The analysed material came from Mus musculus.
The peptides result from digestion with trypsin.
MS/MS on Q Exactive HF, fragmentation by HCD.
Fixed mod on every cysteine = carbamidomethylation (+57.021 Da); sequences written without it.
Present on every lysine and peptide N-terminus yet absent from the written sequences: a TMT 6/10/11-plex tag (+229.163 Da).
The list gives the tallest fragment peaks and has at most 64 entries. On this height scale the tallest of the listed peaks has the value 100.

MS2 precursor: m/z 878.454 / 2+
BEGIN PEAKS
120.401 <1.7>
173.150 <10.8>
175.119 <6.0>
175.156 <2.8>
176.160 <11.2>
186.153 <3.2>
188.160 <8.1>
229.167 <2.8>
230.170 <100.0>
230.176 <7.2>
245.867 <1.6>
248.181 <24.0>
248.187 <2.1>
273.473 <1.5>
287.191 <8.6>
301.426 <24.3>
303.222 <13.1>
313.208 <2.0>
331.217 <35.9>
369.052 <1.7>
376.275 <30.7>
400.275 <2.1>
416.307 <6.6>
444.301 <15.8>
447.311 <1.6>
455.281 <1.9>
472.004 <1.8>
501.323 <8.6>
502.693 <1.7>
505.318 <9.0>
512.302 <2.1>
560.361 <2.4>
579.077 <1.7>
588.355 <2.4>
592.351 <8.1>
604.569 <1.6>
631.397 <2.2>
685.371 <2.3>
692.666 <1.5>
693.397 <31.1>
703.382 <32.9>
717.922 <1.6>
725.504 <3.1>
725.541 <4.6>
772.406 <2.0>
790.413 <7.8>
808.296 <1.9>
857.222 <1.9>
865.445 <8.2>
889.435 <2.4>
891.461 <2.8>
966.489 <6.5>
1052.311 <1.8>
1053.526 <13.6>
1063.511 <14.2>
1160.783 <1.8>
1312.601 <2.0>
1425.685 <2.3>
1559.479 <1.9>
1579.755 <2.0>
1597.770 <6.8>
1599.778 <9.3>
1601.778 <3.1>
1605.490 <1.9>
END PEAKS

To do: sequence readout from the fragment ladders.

The precursor sits at m/z 878.454 with charge 2+, so the neutral mass is 1754.893 Da.

y series, reading in from the C-terminus, initial value water plus a proton (19.018):
y1 376.275: +357.257 = K(+229.16)
y2 505.318: +129.043 = E
y3 592.351: +87.033 = S
y4 693.397: +101.046 = T
y6 865.445: +172.048 = possibly D + G
y7 966.489: +101.044 = T
y8 1053.526: +87.037 = S
y(n) 1312.601: +259.075 = an open gap
y(n) 1425.685: +113.084 = L/I
Taking the last y ion from MH+ leaves 330.22 = T with the terminal +229.16

For the b series, read from the N-terminus and start from a proton (1.007):
b1 331.217: +330.210 = T with the terminal +229.16
b2 444.301: +113.084 = L/I
b3 501.323: +57.022 = G
b4 588.355: +87.032 = S
b5 703.382: +115.027 = D
b6 790.413: +87.031 = S
b7 891.461: +101.048 = T
b9 1063.511: +172.050 = possibly D + G

Reading, N- to C-terminus: TLGSDST(172.050 Da)TSEK (unresolved stretches are given as masses). L = Leu or Ile.

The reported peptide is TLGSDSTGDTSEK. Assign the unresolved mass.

Gap 172.050 -> GD (172.048)
Total: 1754.894 Da calculated, 1754.893 Da from the precursor.

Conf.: 99%
Ions assigned: whole tag = 230.170; a1+ = 303.222; b1+ = 331.217; y1+ = 376.275; a2+ = 416.307; b2+ = 444.301; b3+ = 501.323; y2+ = 505.318; a4+ = 560.361; b4+ = 588.355; y3+ = 592.351; b5-H2O+ = 685.371; y4+ = 693.397; b5+ = 703.382; b6-H2O+ = 772.406; b6+ = 790.413; y6+ = 865.445; b7+ = 891.461; y7+ = 966.489; y8+ = 1053.526; b9+ = 1063.511; y11+ = 1312.601; y12+ = 1425.685